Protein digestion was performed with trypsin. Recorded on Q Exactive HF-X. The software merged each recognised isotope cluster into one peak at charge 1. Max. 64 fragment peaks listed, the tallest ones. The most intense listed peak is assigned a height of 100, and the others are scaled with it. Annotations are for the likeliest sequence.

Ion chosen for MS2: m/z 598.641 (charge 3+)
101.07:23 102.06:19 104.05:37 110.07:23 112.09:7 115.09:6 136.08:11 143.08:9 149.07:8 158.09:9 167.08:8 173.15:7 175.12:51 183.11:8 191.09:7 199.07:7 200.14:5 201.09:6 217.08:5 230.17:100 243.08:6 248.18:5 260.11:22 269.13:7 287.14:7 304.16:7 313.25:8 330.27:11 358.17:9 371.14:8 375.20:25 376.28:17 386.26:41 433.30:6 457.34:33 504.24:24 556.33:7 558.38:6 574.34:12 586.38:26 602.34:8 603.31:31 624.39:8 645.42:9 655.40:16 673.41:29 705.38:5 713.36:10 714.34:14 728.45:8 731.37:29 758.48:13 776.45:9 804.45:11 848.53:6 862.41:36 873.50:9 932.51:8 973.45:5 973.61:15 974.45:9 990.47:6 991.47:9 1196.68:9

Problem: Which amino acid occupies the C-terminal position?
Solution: Arginine, R.

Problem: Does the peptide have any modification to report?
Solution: Yes - a TMT 6/10/11-plex tag on K2.

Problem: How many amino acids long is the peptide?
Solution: 13 residues.

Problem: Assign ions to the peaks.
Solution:
mz,ion
230.17,intact tag
175.12,y1
104.05,M immonium
862.41,y7
457.34,b2
603.31,y5
731.37,y6
673.41,b4
586.38,b3
375.20,y3
504.24,y4
101.07,Q immonium
260.11,internal MQ
102.06,E immonium
655.40,b4-H2O
714.34,y6-NH3
574.34,internal K[TMT6plex]ES
804.45,b5
713.36,y6-H2O
776.45,a5
158.09,y1-NH3
645.42,a4
358.17,y3-NH3
932.51,b6
112.09,R-NH3 immonium
199.07,internal ES-H2O
556.33,internal K[TMT6plex]ES-H2O
304.16,y2
287.14,y2-NH3
990.47,y8
201.09,internal EA
558.38,a3
217.08,internal ES
973.45,y8-NH3
705.38,internal K[TMT6plex]ESM

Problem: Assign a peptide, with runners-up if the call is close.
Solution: VK[TMT6plex]ESMQMQVEAER - very high

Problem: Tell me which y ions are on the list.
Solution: y1, y2, y3, y4, y5, y6, y7 and y8.

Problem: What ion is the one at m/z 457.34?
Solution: m/z 457.34, ion b2, the first 2 residues (VK), charge 1+.